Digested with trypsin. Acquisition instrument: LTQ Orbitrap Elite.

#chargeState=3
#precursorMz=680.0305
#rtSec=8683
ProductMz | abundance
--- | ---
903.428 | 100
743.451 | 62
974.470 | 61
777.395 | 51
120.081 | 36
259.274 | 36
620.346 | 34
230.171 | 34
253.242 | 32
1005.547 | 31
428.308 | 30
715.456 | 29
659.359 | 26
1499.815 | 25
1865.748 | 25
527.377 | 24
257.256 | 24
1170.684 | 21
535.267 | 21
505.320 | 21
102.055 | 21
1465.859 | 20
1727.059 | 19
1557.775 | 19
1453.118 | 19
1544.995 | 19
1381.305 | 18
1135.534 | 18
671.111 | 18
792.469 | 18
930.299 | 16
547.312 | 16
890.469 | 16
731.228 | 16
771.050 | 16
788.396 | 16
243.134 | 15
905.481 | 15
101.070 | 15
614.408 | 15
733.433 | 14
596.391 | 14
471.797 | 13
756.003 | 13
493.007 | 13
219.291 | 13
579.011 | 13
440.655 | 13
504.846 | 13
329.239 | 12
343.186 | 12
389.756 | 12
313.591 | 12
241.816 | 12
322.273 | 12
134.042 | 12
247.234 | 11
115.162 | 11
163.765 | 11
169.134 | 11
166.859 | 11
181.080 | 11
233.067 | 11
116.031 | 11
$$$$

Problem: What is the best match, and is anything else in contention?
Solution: [TMT6plex]-VVVSEFDQGDLDEK[TMT6plex] [99%]

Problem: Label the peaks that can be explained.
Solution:
* 101.07 = Q immonium
* 102.06 = E immonium
* 120.08 = F immonium
* 230.17 = intact tag
* 329.24 = b1
* 428.31 = b2
* 505.32 = y2
* 527.38 = b3
* 614.41 = b4
* 620.35 = y3
* 715.46 = a5
* 733.43 = y4
* 743.45 = b5
* 905.48 = y6
* 1005.55 = b7

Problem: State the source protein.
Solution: Sepiapterin reductase (MGAL_10B085214, A0A8B6H4Y6), residues 63 to 76.

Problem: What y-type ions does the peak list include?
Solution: y2, y3, y4 and y6.

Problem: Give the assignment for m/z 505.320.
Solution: The m/z 505.320 peak is y2, meaning the last 2 residues (EK), charge 1+.

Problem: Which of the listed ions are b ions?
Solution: b1, b2, b3, b4, b5 and b7.